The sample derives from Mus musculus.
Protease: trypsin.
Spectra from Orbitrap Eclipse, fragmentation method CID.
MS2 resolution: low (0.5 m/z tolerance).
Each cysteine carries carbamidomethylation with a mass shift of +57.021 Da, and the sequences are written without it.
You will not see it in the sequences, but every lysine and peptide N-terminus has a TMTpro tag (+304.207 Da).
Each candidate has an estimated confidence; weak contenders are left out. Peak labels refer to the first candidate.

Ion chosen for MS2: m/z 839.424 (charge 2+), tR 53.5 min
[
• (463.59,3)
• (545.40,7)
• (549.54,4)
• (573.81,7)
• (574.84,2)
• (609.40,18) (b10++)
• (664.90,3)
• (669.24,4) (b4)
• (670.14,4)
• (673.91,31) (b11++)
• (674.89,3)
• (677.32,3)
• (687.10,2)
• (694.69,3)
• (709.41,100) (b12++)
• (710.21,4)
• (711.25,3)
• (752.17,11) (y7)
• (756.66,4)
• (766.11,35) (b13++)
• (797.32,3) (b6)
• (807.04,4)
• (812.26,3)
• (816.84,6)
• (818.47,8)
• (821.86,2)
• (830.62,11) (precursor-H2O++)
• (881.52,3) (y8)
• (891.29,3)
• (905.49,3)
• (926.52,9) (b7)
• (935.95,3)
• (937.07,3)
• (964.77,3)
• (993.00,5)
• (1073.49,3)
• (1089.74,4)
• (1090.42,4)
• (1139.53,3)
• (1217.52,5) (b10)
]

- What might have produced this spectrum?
  IGGHGAEYGAEALE
P(correct): 99%
Lower-ranked matches: none

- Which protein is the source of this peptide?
  Hemoglobin subunit alpha (Hba, P01942), residues 18 to 31; the same sequence is also encoded elsewhere (other genes: 6).

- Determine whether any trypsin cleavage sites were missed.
  No, none.

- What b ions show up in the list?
  b4, b6, b7, b10, b11, b12 and b13.